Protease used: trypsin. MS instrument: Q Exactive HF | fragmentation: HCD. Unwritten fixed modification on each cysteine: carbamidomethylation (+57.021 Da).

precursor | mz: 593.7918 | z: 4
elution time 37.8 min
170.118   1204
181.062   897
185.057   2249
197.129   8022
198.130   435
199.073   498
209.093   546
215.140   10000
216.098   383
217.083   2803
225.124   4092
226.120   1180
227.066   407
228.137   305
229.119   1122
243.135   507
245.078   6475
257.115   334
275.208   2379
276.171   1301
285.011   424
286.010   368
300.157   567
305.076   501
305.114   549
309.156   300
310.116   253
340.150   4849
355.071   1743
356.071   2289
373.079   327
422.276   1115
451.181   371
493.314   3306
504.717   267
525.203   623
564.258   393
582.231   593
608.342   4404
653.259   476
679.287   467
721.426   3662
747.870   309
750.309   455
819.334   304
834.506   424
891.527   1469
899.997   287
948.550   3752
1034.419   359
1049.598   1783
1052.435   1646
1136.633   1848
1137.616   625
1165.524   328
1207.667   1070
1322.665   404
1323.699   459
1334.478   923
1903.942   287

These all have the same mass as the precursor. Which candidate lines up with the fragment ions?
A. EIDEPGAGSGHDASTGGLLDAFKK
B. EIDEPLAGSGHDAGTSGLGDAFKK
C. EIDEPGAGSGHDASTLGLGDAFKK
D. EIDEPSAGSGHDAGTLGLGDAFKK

Option A, EIDEPGAGSGHDASTGGLLDAFKK. Ion matches (b and y): 12 for A, 5 for B, 9 for C and 7 for D.

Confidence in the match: high, 99%
Peaks accounted for: a2 215.140, int. DE 245.078, b3-H2O 340.150, y5 608.342, b2-H2O 225.124, y9 948.550, y6 721.426, y4 493.314, int. DE-CO 217.083, y2 275.208, y11 1136.633, y10 1049.598, y8 891.527, int. FK 276.171, int. PGA 226.120, int. ID 229.119, y3 422.276, y12 1207.667, int. LDA 300.157, b2 243.135, y7 834.506, int. DE-H2O 227.066, int. AGS 216.098, int. GGL 228.137, int. GHD 310.116